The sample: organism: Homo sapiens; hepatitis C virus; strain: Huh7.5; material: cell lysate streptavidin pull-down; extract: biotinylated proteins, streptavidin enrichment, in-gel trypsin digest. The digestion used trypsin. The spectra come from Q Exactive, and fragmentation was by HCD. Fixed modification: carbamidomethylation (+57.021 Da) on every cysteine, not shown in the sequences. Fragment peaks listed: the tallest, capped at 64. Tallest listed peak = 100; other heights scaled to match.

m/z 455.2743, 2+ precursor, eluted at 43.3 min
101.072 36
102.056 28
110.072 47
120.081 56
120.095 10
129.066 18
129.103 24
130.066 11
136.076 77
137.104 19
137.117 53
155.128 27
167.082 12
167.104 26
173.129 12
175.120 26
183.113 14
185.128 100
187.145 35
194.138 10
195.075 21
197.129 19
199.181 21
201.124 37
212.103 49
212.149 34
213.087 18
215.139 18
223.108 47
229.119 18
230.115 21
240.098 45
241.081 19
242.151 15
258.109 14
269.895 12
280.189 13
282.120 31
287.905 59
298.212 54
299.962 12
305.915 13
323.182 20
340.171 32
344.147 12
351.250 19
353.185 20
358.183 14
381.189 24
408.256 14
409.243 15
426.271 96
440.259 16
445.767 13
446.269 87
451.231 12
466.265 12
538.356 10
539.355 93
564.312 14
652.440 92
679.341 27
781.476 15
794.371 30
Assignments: 185.128 y1, 298.212 y2, 426.271 y3, 539.355 y4, 652.440 y5, 781.476 y6, 258.109 b2, 409.243 y3-NH3, 240.098 b2-H2O, 241.081 b2-NH3, 353.185 b3-H2O, 466.265 b4-H2O, 101.072 a1, 230.115 a2, 446.269 parent-H2O^2+, 102.056 imm. E
Suggested sequence: QELLQLR(+10), very strong, 99%
Calculated monoisotopic mass: 908.5319 Da; Cleavages seen: 6 of 6; Order taken from the database: none